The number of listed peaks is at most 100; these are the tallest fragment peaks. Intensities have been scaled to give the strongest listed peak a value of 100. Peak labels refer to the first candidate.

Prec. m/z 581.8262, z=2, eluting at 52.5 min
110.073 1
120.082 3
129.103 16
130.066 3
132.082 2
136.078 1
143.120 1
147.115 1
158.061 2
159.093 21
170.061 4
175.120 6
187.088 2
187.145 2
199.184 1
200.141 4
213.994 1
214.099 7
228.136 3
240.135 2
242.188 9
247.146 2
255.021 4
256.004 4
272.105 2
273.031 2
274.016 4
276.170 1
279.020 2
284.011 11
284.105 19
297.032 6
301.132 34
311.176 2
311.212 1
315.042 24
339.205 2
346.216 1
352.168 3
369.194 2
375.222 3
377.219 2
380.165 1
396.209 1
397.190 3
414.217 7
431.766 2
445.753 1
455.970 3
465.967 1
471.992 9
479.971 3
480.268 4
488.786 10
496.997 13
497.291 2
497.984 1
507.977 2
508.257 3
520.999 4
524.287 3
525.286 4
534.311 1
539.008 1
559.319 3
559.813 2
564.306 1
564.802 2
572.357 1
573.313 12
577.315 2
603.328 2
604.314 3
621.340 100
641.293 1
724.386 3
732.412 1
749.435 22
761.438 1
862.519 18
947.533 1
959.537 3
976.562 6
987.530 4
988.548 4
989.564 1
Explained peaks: 175.120 -> y1 | 276.170 -> y2 | 377.219 -> y3 | 524.287 -> y4 | 621.340 -> y5 | 311.176 -> y5^2+ | 749.435 -> y6 | 375.222 -> y6^2+ | 862.519 -> y7 | 431.766 -> y7^2+ | 976.562 -> y8 | 488.786 -> y8^2+ | 301.132 -> b2 | 414.217 -> b3 | 603.328 -> y5-18 | 604.314 -> y5-17 | 732.412 -> y6-17 | 959.537 -> y8-17 | 480.268 -> y8-17^2+ | 284.105 -> b2-17 | 396.209 -> b3-18 | 397.190 -> b3-17 | 525.286 -> b4-17 | 573.313 -> prec-17^2+ | 200.141 -> int(NL-28) | 228.136 -> int(NL) | 242.188 -> int(LK) | 120.082 -> F immonium | 159.093 -> W immonium
Call: WNLKPFTTR
Conf.: high
Modifications: none; Elemental formula: C55H83N15O13; Calculated monoisotopic mass: 1161.6295 Da; Explained intensity: 62%; Bonds covered: 8 of 8; Organism: Homo sapiens

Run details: Source species: Homo sapiens. Precursor fragmentation: HCD.